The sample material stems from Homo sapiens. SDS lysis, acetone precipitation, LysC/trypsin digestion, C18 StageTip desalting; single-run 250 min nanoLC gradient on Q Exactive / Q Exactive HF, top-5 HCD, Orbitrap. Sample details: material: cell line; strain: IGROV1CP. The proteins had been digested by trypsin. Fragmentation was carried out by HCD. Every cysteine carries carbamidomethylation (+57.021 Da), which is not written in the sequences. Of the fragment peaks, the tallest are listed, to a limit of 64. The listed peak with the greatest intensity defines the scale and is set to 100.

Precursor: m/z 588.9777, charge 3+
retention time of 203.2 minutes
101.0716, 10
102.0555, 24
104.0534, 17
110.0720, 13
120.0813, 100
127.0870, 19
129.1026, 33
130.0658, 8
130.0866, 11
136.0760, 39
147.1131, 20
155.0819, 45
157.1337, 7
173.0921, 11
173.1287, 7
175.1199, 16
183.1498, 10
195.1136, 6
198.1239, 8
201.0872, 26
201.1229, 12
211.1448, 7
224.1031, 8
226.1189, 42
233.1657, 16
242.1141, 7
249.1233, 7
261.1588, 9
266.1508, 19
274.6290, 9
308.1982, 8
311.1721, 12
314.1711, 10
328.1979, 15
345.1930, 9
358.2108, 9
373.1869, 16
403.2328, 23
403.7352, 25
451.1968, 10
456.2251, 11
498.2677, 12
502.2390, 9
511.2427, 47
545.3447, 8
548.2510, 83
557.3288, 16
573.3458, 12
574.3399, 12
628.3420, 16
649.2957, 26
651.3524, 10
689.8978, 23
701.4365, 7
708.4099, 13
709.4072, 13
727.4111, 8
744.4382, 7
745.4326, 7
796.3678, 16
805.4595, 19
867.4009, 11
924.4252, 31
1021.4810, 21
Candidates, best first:
1) [Carbamyl]-KGVLFGVPGAFTPGCSK - 98%
Modifications: carbamylation on the N-terminus | Chemical formula: C80H125N21O22S | Precursor error: +4.8 ppm | Intensity explained: 48% | Backbone bonds with an ion: 9 of 16 | From protein: Peroxiredoxin-5, mitochondrial (PRDX5, P30044) | Protein's organism: Homo sapiens | Observed mass: 1763.911 Da
Annotation: 120.08 immonium F, 129.10 y1-H2O, 130.09 y1-NH3, 147.11 y1, 226.12 int PGA, 274.63 y5++, 311.17 b3-NH3, 328.20 b3, 373.19 int PGAF, 451.20 y4, 502.24 y10-H2O++, 511.24 y10++, 548.25 y5, 628.34 b6-NH3, 649.30 y6, 727.41 b7-NH3, 744.44 b7, 796.37 y7, 867.40 y8, 924.43 y9, 1021.48 y10